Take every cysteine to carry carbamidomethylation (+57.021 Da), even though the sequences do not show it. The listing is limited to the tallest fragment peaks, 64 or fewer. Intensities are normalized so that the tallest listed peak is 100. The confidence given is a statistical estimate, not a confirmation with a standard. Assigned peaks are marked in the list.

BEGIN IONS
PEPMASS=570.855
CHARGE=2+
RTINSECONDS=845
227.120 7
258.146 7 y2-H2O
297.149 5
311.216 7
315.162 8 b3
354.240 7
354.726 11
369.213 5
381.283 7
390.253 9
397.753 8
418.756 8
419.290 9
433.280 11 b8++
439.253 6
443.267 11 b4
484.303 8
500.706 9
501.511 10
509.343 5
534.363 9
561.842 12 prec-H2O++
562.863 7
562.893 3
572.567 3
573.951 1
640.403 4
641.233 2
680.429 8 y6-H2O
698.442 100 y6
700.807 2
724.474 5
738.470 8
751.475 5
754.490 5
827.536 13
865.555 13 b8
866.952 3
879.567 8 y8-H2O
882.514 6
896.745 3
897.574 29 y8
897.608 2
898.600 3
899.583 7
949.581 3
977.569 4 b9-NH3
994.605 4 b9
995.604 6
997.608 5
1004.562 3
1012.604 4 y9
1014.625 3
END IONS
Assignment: KDAKPVILEK (0.99)
Modified residues: none; Theoretical neutral mass: 1139.6914 Da; Backbone bonds with an ion: 6 of 9; Organism: Flavobacterium johnsoniae; Neutral mass: 1139.695 Da; Order not shown by the fragments: P5-L8

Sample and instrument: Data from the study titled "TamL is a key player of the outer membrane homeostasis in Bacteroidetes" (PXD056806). The sample material stems from Flavobacterium johnsoniae. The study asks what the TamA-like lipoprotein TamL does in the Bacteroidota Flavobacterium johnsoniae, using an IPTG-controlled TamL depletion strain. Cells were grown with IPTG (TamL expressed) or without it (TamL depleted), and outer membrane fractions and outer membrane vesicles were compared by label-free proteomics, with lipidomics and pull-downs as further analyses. Sample details: medium: CYE medium. Cleavage enzyme: trypsin. Instrument used: timsTOF Pro.